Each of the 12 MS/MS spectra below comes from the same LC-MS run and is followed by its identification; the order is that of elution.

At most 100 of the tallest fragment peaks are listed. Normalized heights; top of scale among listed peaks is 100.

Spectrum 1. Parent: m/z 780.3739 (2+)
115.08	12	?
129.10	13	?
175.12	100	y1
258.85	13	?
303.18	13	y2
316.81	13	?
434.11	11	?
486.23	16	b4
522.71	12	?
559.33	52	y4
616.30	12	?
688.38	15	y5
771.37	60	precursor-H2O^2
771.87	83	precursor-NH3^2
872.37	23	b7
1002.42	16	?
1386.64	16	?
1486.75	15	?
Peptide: EAERQEEEQKQR 0.90
Mods: none
Calculated mass: 1558.7336 Da
Precursor mass error: -0.2 ppm
Bonds covered: 5 of 11
Neutral mass: 1558.733 Da
Residues whose order the peaks leave open: E1-R4, Q5-E7, Q9-K10

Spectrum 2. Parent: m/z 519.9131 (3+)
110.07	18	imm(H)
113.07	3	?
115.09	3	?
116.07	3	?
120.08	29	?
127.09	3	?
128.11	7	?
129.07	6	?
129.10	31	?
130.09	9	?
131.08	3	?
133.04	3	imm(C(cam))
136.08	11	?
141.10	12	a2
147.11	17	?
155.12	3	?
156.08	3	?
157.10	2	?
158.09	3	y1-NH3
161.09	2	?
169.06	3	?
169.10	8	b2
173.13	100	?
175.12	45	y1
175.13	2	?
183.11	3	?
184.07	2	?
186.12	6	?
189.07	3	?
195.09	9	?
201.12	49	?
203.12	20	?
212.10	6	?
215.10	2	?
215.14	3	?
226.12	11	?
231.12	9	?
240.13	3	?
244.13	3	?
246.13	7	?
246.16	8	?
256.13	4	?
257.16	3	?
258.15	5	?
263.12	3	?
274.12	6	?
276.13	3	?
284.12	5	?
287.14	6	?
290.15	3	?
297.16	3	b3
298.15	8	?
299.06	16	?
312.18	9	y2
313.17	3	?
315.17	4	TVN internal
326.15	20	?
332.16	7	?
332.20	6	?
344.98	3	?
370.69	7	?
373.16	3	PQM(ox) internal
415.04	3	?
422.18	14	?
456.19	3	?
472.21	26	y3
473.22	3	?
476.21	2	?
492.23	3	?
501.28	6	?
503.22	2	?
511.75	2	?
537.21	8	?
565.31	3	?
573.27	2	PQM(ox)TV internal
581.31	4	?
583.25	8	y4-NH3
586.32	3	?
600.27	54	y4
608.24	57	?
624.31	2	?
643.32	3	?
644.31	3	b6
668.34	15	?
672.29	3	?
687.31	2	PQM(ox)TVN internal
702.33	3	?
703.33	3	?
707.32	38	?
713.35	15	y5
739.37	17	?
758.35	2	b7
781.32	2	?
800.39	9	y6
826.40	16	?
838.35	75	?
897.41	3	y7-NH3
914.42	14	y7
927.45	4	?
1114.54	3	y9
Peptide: APQM(ox)TVNSLQC(cam)HR 0.99
Mods: oxidation on M4 and carbamidomethylation on C11
Calculated mass: 1556.7188 Da
Precursor mass error: -0.8 ppm
Bonds covered: 10 of 12
Neutral mass: 1556.717 Da
Residues whose order the peaks leave open: A1-P2, T5-V6

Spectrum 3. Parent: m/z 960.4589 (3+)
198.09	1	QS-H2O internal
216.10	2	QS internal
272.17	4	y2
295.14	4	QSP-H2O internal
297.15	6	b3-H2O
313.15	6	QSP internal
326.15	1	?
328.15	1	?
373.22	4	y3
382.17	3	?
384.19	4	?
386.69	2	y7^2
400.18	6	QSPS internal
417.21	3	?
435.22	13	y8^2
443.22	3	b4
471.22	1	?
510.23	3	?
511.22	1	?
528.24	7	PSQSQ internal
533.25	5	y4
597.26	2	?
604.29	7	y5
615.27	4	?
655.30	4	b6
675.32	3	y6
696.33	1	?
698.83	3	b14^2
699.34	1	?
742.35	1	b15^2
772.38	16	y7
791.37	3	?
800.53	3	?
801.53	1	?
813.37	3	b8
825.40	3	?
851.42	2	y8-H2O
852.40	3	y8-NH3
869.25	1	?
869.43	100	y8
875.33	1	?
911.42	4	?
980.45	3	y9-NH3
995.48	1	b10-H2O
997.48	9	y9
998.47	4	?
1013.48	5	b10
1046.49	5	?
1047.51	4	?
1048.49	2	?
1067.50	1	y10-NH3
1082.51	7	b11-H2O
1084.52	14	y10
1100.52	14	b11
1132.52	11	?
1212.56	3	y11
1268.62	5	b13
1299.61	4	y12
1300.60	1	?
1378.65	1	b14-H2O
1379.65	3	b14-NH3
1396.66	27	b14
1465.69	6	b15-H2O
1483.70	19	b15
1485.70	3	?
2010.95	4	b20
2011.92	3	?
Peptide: AKDQPDGTSLSPAQSPSQSQPPAAC(cam)TPR 0.99
Mods: carbamidomethylation on C25
Calculated mass: 2878.3515 Da
Precursor mass error: +1.2 ppm
Bonds covered: 19 of 27
Neutral mass: 2878.355 Da
Residues whose order the peaks leave open: A1-Q4, P5-D6, G7-T8, S9-L10, P12-A13, P27-R28

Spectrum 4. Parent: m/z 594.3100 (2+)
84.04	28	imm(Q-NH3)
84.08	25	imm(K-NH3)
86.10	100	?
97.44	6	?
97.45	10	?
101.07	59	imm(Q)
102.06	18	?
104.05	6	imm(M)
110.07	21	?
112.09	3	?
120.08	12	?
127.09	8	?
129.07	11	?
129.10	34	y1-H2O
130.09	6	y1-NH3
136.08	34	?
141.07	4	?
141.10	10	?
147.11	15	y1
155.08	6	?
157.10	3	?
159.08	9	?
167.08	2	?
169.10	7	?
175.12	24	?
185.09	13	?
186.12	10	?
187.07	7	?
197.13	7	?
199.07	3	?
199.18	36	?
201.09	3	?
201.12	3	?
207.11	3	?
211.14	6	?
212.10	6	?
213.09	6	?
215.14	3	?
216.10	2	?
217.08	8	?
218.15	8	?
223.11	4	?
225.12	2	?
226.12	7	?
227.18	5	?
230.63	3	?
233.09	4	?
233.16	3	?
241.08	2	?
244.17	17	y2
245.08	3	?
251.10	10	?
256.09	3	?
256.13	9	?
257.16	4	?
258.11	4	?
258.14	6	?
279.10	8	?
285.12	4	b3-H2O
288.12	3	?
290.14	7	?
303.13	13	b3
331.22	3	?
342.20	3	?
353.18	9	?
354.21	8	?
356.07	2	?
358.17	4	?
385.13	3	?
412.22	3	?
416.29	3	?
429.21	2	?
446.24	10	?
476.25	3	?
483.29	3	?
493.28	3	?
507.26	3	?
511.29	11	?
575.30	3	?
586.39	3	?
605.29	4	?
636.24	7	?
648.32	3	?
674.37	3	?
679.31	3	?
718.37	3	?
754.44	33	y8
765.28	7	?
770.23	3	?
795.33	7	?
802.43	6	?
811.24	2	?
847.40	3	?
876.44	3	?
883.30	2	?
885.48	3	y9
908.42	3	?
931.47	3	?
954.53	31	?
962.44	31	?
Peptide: SSQMPASVGVPK 0.90
Mods: none
Calculated mass: 1186.6016 Da
Precursor mass error: +3.2 ppm
Bonds covered: 4 of 11
Neutral mass: 1186.605 Da
Residues whose order the peaks leave open: S1-Q3, P5-V10

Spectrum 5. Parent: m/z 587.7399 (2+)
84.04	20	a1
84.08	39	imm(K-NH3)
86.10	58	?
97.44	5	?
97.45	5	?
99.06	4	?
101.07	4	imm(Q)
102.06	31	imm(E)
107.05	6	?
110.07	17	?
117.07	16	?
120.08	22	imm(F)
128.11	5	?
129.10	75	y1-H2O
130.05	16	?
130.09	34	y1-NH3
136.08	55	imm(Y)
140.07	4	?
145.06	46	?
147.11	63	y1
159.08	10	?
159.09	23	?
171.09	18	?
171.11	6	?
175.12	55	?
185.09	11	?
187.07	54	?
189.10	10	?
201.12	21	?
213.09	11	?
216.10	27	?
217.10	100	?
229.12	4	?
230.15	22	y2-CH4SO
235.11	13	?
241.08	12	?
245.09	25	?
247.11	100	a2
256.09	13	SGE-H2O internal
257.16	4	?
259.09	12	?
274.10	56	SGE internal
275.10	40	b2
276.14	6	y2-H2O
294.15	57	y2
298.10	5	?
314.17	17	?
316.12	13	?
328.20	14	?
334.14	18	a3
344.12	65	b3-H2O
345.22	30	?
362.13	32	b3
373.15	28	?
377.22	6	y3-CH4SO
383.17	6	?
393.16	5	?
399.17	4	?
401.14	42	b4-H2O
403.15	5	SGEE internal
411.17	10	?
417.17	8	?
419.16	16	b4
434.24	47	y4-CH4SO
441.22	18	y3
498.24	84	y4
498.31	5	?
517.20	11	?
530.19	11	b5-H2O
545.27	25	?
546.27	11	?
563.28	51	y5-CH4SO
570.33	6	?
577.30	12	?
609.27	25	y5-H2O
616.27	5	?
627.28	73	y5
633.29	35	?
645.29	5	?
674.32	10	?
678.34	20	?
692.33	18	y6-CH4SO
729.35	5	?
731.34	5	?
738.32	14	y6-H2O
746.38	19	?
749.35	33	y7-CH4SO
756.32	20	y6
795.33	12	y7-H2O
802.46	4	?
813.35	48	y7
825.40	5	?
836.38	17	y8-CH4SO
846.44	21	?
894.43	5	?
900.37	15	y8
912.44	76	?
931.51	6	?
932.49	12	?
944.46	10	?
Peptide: (pyro)-QYSGEEGFM(ox)K 0.99
Mods: cyclisation to pyroglutamate on the N-terminus and oxidation on M9
Calculated mass: 1173.4648 Da
Precursor mass error: +0.3 ppm
Bonds covered: 8 of 9
Neutral mass: 1173.465 Da
Residues whose order the peaks leave open: Q1-Y2

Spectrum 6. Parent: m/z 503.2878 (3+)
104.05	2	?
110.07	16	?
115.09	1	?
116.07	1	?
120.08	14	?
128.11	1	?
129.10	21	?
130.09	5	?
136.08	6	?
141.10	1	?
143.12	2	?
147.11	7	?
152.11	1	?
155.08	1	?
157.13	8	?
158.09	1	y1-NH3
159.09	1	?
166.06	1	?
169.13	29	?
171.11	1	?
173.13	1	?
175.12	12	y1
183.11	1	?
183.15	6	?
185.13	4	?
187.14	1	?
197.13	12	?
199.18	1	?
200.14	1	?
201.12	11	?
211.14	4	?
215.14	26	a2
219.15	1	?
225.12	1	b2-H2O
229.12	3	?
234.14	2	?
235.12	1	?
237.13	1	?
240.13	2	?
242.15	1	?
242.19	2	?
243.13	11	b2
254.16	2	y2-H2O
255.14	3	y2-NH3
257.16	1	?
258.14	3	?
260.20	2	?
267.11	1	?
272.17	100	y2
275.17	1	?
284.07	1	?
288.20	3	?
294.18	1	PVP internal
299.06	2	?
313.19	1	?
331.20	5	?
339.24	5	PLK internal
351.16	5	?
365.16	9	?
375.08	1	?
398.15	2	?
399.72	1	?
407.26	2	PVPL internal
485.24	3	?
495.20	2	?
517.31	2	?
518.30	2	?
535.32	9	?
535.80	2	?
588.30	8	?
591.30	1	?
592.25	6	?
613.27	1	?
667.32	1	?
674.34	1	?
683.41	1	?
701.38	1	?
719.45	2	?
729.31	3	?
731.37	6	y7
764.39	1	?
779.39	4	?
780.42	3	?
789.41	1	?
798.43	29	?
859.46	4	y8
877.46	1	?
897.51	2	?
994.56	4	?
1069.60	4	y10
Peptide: LEPVPLKGSSLDPR 0.99
Mods: none
Calculated mass: 1506.8406 Da
Precursor mass error: +0.6 ppm
Bonds covered: 6 of 13
Neutral mass: 1506.842 Da
Residues whose order the peaks leave open: L1-E2, P3-V4, P5-L6, G8-D12

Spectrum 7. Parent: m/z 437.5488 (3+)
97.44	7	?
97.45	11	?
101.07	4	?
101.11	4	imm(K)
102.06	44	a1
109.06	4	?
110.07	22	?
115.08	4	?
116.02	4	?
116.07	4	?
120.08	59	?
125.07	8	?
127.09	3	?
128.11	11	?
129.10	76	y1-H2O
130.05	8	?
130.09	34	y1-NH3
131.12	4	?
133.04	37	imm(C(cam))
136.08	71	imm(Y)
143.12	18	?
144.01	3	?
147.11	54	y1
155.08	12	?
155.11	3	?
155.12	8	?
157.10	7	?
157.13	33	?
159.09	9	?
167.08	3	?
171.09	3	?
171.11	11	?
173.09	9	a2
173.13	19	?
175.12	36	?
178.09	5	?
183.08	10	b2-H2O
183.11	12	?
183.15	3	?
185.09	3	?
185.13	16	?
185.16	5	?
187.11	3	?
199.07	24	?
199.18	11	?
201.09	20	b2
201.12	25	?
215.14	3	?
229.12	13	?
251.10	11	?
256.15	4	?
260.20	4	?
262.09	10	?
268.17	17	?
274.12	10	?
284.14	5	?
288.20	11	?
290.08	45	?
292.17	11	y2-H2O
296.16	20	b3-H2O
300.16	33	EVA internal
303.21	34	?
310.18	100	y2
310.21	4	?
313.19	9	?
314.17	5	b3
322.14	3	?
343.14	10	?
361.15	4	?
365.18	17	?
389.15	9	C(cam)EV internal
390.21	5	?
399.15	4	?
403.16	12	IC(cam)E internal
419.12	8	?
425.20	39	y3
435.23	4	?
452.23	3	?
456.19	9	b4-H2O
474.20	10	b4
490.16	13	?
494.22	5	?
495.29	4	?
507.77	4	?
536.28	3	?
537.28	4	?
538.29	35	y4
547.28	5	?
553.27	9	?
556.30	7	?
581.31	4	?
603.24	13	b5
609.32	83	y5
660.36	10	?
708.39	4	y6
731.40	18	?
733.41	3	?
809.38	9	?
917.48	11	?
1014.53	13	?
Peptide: EAIC(cam)EVALDYK 0.99
Mods: carbamidomethylation on C4
Calculated mass: 1309.6224 Da
Precursor mass error: +1.7 ppm
Bonds covered: 9 of 10
Neutral mass: 1309.625 Da
Residues whose order the peaks leave open: E1-A2

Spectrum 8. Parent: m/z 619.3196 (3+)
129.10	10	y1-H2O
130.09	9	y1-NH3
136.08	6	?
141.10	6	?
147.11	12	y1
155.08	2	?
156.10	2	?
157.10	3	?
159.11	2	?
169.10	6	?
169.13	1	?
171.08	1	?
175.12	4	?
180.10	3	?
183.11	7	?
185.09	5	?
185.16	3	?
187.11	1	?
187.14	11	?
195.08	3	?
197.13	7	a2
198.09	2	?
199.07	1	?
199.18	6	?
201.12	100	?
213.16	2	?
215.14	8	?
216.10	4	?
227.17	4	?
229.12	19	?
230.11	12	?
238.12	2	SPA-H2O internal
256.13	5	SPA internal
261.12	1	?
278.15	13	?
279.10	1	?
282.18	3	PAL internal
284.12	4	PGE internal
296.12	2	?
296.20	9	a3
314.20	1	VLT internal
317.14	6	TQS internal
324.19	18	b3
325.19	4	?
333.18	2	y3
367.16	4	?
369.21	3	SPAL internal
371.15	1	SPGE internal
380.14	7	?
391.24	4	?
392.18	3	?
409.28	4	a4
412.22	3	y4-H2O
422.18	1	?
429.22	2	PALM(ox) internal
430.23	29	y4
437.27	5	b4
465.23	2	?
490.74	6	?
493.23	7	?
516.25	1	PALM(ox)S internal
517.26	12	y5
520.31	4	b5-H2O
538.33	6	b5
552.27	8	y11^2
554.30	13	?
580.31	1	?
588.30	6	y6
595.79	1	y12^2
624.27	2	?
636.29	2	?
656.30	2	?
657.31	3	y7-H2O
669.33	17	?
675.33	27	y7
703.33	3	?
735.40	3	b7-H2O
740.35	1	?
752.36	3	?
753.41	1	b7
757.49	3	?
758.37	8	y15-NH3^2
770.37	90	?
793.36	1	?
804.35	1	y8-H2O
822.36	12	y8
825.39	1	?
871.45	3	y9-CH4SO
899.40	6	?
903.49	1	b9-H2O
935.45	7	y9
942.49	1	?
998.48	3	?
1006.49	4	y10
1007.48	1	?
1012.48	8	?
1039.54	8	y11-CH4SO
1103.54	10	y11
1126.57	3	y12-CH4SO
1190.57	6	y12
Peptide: (pyro)-QIVLTQSPALM(ox)SASPGEK 0.95
Mods: cyclisation to pyroglutamate on the N-terminus and oxidation on M11
Calculated mass: 1854.9397 Da
Precursor mass error: -1.5 ppm
Bonds covered: 14 of 17
Neutral mass: 1854.937 Da
Residues whose order the peaks leave open: Q1-V3, G16-E17

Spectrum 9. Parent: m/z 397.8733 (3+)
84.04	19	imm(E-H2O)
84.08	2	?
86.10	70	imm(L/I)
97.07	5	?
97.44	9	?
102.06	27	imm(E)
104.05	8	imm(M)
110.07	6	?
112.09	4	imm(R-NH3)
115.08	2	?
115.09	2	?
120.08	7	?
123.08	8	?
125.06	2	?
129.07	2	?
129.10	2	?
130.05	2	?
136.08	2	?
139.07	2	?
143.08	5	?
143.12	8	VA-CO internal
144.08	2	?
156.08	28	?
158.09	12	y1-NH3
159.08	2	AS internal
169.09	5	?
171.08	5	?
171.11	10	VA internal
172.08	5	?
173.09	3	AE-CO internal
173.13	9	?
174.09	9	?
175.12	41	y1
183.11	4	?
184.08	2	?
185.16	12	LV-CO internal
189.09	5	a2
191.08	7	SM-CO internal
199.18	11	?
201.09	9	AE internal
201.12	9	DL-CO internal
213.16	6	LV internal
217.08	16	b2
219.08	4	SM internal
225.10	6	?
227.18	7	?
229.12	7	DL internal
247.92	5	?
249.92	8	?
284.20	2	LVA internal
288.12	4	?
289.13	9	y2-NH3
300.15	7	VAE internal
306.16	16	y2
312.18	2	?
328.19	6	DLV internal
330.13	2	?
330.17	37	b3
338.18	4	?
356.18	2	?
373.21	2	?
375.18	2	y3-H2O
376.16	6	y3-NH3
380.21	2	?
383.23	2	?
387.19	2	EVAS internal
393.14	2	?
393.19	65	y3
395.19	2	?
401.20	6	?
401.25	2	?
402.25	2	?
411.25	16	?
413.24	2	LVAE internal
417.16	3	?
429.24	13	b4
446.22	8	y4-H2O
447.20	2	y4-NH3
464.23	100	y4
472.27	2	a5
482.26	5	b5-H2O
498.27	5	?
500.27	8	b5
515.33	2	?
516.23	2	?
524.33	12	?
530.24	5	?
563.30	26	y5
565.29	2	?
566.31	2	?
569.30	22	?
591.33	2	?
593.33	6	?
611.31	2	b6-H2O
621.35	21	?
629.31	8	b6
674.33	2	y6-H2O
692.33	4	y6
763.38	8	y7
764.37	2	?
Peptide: TDLVAEVASMR 0.99
Mods: none
Calculated mass: 1190.5965 Da
Precursor mass error: +1.3 ppm
Bonds covered: 9 of 10
Neutral mass: 1190.598 Da
Residues whose order the peaks leave open: T1-D2

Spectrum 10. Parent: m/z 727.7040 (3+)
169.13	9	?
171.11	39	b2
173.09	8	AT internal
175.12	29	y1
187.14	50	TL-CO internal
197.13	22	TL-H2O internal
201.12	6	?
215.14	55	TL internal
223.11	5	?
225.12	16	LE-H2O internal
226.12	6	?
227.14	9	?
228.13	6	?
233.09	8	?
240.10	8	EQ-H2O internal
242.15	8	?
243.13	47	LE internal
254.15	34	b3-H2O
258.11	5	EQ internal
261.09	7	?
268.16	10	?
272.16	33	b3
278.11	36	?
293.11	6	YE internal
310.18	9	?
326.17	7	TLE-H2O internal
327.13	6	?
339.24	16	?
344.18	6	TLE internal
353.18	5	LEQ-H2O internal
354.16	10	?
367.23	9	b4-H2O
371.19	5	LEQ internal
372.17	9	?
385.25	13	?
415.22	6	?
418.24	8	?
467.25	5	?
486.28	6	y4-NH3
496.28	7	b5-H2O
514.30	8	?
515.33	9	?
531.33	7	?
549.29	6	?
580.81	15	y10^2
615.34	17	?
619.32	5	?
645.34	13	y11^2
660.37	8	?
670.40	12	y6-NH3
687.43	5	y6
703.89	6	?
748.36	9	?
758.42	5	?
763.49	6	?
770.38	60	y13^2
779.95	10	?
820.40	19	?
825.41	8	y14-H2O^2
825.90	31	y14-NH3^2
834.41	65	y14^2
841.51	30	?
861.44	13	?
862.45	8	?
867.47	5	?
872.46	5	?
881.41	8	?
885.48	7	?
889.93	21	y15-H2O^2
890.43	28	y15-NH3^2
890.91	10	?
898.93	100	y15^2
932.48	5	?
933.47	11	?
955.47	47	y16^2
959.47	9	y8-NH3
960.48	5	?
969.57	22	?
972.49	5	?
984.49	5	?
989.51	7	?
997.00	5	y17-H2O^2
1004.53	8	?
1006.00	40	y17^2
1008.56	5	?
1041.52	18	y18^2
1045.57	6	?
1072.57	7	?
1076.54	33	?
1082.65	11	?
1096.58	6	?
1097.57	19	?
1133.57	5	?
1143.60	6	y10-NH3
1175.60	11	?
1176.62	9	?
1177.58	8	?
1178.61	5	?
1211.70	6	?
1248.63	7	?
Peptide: VATLEQSYEALC(cam)ELAATRR 0.99
Mods: carbamidomethylation on C12
Calculated mass: 2180.0896 Da
Precursor mass error: +0.3 ppm
Bonds covered: 10 of 18
Neutral mass: 2180.090 Da
Residues whose order the peaks leave open: S7-Y8, A10-E13, L14-R18

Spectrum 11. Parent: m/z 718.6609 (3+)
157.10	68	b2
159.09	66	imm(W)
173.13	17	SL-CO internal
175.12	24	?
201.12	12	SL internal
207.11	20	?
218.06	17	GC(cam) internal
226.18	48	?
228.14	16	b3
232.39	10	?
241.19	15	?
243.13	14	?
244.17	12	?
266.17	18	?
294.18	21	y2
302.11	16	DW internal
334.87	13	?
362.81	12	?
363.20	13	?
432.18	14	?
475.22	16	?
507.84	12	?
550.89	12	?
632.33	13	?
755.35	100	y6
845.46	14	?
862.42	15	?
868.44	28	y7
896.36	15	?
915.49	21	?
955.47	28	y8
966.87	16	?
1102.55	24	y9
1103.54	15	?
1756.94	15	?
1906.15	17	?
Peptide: GVAYDSSADWFSLGC(cam)MLFK 0.90
Mods: carbamidomethylation on C15
Calculated mass: 2152.9598 Da
Precursor mass error: +0.5 ppm
Bonds covered: 7 of 18
Neutral mass: 2152.961 Da
Residues whose order the peaks leave open: G1-V2, Y4-W10, G14-L17, F18-K19

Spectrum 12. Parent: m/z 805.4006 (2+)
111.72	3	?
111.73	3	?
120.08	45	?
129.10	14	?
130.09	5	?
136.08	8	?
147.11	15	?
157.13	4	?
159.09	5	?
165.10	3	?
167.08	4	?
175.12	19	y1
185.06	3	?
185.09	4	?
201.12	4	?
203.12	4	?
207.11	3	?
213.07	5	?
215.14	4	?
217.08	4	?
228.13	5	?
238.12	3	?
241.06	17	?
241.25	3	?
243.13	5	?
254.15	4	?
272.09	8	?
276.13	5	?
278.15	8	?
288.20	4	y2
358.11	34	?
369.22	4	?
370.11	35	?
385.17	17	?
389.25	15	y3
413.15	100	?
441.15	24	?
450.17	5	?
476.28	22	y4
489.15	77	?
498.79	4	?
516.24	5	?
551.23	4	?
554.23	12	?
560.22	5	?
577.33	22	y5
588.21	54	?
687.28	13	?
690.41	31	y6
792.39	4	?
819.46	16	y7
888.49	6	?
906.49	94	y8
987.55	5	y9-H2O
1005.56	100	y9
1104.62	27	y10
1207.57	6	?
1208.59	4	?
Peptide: C(cam)VDMVVSELTSTIR 0.99
Mods: carbamidomethylation on C1
Calculated mass: 1608.7851 Da
Precursor mass error: +0.9 ppm
Bonds covered: 10 of 13
Neutral mass: 1608.787 Da
Residues whose order the peaks leave open: C1-M4

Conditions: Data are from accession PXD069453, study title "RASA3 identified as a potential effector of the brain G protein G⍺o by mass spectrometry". In terms of species, the sample is from Mus musculus. Experimental condition: material: whole brain lysate immunoprecipitate; treatment: control IgG IP; extract: gel plug in-gel tryptic digest. The peptides come from proteins digested with trypsin. Run on Q Exactive Plus, fragmented with HCD.